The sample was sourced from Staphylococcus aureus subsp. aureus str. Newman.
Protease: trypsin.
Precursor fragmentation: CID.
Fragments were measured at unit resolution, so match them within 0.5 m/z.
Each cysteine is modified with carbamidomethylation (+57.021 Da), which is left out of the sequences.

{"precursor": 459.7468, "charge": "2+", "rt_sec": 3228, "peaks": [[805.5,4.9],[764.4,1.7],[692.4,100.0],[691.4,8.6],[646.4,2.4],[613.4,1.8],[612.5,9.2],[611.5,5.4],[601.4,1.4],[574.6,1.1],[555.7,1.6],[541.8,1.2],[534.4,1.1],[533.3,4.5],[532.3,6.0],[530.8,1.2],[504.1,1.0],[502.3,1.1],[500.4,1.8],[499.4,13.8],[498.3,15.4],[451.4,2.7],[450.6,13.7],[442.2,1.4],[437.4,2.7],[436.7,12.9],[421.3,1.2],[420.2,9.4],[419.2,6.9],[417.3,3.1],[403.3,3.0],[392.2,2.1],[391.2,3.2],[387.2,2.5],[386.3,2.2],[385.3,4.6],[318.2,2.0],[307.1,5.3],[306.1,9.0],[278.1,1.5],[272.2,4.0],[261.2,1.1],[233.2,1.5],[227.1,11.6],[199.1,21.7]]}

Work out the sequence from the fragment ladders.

Precursor at m/z 459.7468 and 2+, hence neutral mass 917.479 Da.

Beginning at water plus a proton (19.018), read the y ions from the C-terminus:
y2 318.2: +299.2 = a gap that could be L/I + W
y3 417.3: +99.1 = V
y4 532.3: +115.0 = D
y5 692.4: +160.1 = C(+57.02)
y6 805.5: +113.1 = L/I
Remainder from the last y ion to MH+: 113.0 = L/I

Here is the b series, read from the N-terminus and starting from a proton (1.007):
b2 227.1: +226.1 = a gap that could be E + P, or L/I + L/I
b3 387.2: +160.1 = C(+57.02)
b4 502.3: +115.1 = D
The whole peptide (MH+ - H2O) lies 398.2 above the last b ion, matching a gap that this step does not resolve

Reading, N- to C-terminus: LLCDV[gap 299.2] (unresolved stretches are given as masses). L = Leu or Ile.

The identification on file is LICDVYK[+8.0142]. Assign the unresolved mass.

299.2: YK[+8.0142], 299.172 by calculation
Calculated mass 917.477 Da; observed 917.479 Da.

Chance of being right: 99%
Ions assigned:
  318.2 y2
  417.3 y3
  532.3 y4
  692.4 y5
  805.5 y6
  403.3 y6^2
  227.1 b2
  387.2 b3
  502.3 b4
  199.1 a2
  450.6 prec-H2O^2